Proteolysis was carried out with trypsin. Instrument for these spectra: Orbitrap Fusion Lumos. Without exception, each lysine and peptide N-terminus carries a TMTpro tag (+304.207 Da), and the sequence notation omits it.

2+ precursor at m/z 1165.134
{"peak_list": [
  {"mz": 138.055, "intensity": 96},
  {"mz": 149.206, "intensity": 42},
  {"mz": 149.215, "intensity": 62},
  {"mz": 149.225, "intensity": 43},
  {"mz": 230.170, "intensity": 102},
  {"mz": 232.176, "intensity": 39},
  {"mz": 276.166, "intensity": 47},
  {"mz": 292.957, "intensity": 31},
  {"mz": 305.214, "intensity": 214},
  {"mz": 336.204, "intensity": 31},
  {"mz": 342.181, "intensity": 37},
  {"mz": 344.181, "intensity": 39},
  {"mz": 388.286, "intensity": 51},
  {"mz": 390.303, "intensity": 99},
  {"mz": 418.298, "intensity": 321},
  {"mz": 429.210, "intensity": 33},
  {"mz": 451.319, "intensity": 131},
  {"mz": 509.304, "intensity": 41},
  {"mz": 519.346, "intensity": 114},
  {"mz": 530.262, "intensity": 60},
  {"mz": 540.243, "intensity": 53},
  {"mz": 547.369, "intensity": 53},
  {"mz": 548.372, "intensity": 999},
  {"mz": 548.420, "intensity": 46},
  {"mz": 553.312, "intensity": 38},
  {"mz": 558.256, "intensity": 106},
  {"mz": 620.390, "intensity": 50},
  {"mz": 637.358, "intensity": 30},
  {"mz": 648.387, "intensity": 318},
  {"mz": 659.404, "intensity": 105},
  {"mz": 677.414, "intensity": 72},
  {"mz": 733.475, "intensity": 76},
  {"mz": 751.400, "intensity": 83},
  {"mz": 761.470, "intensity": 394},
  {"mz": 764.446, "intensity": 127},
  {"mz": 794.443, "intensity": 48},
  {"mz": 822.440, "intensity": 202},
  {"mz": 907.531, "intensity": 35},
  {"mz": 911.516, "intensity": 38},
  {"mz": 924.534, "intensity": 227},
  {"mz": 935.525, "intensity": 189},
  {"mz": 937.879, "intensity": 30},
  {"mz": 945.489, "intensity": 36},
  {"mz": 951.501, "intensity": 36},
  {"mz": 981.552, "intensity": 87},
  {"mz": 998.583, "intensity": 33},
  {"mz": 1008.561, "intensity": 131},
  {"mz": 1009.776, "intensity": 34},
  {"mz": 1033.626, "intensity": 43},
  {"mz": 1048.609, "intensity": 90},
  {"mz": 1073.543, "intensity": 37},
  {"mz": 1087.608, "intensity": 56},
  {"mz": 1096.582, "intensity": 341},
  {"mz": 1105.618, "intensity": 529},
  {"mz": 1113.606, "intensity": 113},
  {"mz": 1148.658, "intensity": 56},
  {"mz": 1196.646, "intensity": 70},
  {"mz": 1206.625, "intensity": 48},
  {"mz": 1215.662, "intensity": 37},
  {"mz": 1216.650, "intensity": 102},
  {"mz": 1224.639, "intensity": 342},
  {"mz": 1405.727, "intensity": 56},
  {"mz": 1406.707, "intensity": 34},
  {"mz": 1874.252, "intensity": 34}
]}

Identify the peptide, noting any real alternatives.
LTELYGDQPPFSEPK (99%)

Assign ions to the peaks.
305.214,whole tag
342.181,int(PPF)
344.181,int(TEL)
390.303,a1
418.298,b1
429.210,int(PPFS)
451.319,y1
519.346,b2
548.372,y2
553.312,y7^2+
558.256,int(PPFSE)
620.390,a3
648.387,b3
659.404,y3-H2O
677.414,y3
733.475,a4
761.470,b4
764.446,y4
911.516,y5
924.534,b5
981.552,b6
1008.561,y6
1087.608,y7-H2O
1096.582,b7
1105.618,y7
1196.646,a8
1206.625,b8-H2O
1215.662,y8-H2O
1216.650,y8-NH3
1224.639,b8
1405.727,y10